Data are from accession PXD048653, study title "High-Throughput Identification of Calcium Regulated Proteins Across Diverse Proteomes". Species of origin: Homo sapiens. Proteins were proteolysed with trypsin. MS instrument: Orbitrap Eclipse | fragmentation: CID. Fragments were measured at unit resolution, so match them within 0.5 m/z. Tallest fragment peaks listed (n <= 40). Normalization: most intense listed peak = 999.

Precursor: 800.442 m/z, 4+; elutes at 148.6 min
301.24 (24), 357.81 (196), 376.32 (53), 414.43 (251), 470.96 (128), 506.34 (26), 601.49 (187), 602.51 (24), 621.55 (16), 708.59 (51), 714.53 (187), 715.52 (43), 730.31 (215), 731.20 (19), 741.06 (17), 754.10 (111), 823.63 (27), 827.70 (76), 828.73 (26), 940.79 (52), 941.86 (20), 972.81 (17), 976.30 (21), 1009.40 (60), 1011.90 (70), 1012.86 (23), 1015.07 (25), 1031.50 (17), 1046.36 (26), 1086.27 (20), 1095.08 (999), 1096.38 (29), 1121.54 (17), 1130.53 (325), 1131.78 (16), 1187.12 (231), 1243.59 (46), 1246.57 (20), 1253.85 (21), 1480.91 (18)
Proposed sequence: (tmtpro)-APQLLIAPFK(tmtpro)EEDEWDSPHIVR, 99%
PTMs: a TMTpro tag on the N-terminus and a TMTpro tag on K10; Formula: C135[13C]14H230N32[15N]4O41; Matched intensity: 59%; Backbone bonds with an ion: 11 of 21; Organism: Homo sapiens; Measured neutral mass: 3197.739 Da; Order not shown by the fragments: P2-Q3, F9-E12, D13-W15, P18-R22
Ions assigned:
m/z 621.55: y5
m/z 708.59: y6 +S
m/z 823.63: y7 +D
m/z 1253.85: y10 +DEW
m/z 1046.36: y14 2+
m/z 730.31: y15 3+ +P
m/z 1130.53: y16 2+ +A
m/z 754.10: y16 3+
m/z 1243.59: y18 2+ +LI
m/z 376.32: b1 +(tmtpro)-A
m/z 601.49: b3 +PQ
m/z 714.53: b4 +L
m/z 357.81: b4 2+
m/z 827.70: b5 +L
m/z 414.43: b5 2+
m/z 940.79: b6 +I
m/z 470.96: b6 2+
m/z 1011.90: b7 +A
m/z 1246.57: b16 2+
m/z 602.51: b3 iso1
m/z 715.52: b4 iso1
m/z 828.73: b5 iso1
m/z 941.86: b6 iso1
m/z 1012.86: b7 iso1